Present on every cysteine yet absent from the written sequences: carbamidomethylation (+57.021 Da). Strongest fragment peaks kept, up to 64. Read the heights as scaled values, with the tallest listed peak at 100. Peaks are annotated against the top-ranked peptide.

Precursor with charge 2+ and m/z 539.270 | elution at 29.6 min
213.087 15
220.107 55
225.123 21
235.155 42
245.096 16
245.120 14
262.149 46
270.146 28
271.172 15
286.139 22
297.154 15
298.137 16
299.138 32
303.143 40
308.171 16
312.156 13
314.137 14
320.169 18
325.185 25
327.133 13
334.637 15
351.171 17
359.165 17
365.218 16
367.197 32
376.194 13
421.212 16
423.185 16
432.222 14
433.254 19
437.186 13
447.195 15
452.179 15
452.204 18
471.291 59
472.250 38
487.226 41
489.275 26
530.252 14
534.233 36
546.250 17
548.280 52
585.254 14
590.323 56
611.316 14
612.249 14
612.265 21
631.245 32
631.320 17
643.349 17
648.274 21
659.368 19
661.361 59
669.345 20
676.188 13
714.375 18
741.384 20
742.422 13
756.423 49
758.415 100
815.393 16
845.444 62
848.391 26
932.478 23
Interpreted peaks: 367.197 y3, 815.393 y7, 320.169 b3, 433.254 b4, 548.280 b5, 314.137 y5-H2O²⁺, 235.155 a2
Top hit: [+26.0157]-VHGLDYYGK 0.35

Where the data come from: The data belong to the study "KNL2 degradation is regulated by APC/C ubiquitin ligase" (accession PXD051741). Organism: Arabidopsis thaliana. Recorded for this sample: extract: IgG bead affinity purification, in-gel tryptic digest. Cleaved with trypsin. Measurements were performed with maXis as the instrument.